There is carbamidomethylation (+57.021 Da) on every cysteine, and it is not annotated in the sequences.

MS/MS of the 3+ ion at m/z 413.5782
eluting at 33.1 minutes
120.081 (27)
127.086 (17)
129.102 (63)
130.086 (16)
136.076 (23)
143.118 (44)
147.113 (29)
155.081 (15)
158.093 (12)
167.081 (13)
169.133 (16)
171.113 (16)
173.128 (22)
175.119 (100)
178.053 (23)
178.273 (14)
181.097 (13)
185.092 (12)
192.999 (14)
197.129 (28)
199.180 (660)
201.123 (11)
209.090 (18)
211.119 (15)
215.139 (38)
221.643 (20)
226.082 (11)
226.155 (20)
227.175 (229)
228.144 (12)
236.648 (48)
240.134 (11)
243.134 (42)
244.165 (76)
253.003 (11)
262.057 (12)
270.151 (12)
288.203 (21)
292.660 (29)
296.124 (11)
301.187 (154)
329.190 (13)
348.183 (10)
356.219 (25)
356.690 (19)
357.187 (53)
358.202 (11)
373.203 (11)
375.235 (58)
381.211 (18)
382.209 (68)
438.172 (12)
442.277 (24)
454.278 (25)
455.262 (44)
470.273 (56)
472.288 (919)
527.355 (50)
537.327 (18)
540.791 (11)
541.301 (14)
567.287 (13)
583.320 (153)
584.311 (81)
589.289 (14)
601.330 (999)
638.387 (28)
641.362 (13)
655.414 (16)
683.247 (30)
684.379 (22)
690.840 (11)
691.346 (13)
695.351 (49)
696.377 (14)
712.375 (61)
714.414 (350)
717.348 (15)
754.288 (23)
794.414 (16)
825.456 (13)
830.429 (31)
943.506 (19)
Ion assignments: y1 = 147.113; y2 = 244.165; y3 = 301.187; y5 = 527.355; y6 = 655.414; b2 = 228.144; b3 = 357.187; b4 = 470.273; b5 = 584.311; b5++ = 292.660; b6 = 712.375; b6++ = 356.690; b7 = 825.456; y1-H2O = 129.102; y1-NH3 = 130.086; y2-H2O = 226.155; y6-NH3 = 638.387; b2-NH3 = 211.119; b5-NH3 = 567.287; b6-NH3 = 695.351; b6-NH3++ = 348.183; a3 = 329.190; a4 = 442.277; a6 = 684.379
Peptide: ARELNQLLGPK
Estimated probability: 90%
Modifications: none
Calculated monoisotopic mass: 1237.7143 Da
Precursor mass error: -1.2 ppm
Share of listed intensity explained: 17%
Cleavages seen: 9 of 10
Organism: Mus musculus
Measured neutral mass: 1237.713 Da
Residues the ladder does not order: A1-R2

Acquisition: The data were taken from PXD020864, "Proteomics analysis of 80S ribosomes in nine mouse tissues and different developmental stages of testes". Derived from Mus musculus. The study profiles the protein composition of 80S monosomes purified from nine adult mouse tissues to look for tissue-specific ribosome heterogeneity. It also profiles testes at 1, 2, 3 and 4 weeks after birth to follow ribosome composition during testis development. 80S monosomes isolated; proteins extracted in urea buffer, trypsin digested, desalted on tC18 Sep-Pak; nanoLC (Easy-nLC 1200, PepMap C18 trap and 25 cm analytical column) coupled to Orbitrap Fusion Lumos. Conditions of this sample: material: kidney; time: adult; extract: 80S ribosome (monosome) proteins. Enzyme used for proteolysis: trypsin. Instrument: Orbitrap Fusion Lumos, HCD.